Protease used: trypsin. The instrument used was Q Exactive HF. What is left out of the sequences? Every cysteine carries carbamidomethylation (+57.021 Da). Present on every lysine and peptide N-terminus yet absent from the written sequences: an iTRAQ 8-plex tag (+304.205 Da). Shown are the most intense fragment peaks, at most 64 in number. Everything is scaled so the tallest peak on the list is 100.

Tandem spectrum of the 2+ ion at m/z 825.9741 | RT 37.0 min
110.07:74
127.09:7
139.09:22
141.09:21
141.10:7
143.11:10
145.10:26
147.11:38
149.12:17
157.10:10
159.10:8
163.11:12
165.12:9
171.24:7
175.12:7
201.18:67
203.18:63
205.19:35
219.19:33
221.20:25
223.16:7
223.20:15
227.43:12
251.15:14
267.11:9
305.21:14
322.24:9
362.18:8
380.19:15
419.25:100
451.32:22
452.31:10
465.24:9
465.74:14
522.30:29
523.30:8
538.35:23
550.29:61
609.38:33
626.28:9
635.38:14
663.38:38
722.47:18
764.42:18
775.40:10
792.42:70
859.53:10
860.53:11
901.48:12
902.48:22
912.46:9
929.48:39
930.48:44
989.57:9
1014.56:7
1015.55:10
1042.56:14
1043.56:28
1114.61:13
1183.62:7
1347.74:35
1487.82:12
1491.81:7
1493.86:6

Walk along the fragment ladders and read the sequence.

The precursor appears at m/z 825.9741 with charge 2+; its neutral mass is 1649.934 Da.

The y series is read from the C-terminus and starts from water plus a proton (19.018):
y1 451.32: +432.30 = K(+304.21)
y2 538.35: +87.03 = S
y3 609.38: +71.03 = A
y4 722.47: +113.09 = L/I
y5 859.53: +137.06 = H
MH+ exceeds the last y ion by 791.41, corresponding to a gap of unknown composition

Reading from the N-terminal end, the b series starts at a proton (1.007):
b1 419.25: +418.24 = N with the terminal +304.21
b2 550.29: +131.04 = M
b3 663.38: +113.09 = L/I
b4 792.42: +129.04 = E
b5 929.48: +137.06 = H
b6 1042.56: +113.08 = L/I
What is left from the last b ion to MH+ less water: 590.37 = a gap of unknown composition

Peptide match NMLEHLASK; calc. mass 1649.938 Da. The masses do not tell L from I, so that choice is not read from the ladders.

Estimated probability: 99%
Labelled peaks: imm. H at 110.07, internal-HL-28 at 223.16, internal-HL at 251.15, internal-EH at 267.11, intact tag at 305.21, internal-LEH at 380.19, b1 at 419.25, y1 at 451.32, b5(2+) at 465.24, a2 at 522.30, y2 at 538.35, b2 at 550.29, y3 at 609.38, a3 at 635.38, b3 at 663.38, y4 at 722.47, a4 at 764.42, b4-17 at 775.40, b4 at 792.42, y5 at 859.53, y5 isotope at 860.53, a5 at 901.48, b5 at 929.48, b5 isotope at 930.48, a6 at 1014.56, b6 at 1042.56